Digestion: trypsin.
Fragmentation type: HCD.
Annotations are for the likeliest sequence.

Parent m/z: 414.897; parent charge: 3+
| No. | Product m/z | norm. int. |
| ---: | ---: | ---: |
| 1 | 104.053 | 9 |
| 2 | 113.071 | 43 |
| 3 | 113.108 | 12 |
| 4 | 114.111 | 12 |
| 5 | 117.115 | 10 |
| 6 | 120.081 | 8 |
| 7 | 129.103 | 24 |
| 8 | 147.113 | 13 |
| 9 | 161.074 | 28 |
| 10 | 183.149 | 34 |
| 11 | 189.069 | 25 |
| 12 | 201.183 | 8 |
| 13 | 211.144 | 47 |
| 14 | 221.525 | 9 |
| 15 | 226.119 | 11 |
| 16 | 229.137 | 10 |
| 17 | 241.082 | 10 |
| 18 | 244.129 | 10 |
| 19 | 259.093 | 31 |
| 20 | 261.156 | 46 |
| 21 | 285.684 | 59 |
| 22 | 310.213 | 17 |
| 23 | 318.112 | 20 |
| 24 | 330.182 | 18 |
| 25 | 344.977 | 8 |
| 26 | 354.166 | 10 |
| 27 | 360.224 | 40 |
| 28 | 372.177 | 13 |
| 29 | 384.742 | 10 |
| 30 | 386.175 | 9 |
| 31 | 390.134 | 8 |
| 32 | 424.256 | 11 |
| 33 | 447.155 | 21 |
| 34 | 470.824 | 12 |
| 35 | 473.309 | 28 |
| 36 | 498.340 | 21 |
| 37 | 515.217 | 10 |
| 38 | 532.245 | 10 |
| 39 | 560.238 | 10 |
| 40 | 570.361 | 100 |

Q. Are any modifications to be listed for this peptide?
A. No modification to report.

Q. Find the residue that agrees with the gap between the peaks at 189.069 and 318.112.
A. They sit 129.043 apart, and that matches glutamate (E) (residue mass 129.043).

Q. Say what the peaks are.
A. y1 +K (147.113), y2 +N (261.156), y3 +V (360.224), y4 +L (473.309), y5 +P (570.361), y5^2 (285.684), b2 +GM (189.069), b3 +E (318.112), b4 +E (447.155), b5 +L (560.238), y1-18 (129.103), y2-17 (244.129), a2 (161.074), a5 (532.245), internal-IP-28 (183.149), internal-IP (211.144), internal-EE-18 (241.082), internal-EE (259.093), internal-PLV (310.213), internal-EEL-18 (354.166), internal-EEL (372.177), internal-MEE (390.134), internal-PLVN (424.256), imm(M) (104.053)

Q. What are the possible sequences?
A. GMEELIPLVNK
Confidence in the match: confident
Lower-ranked matches: none found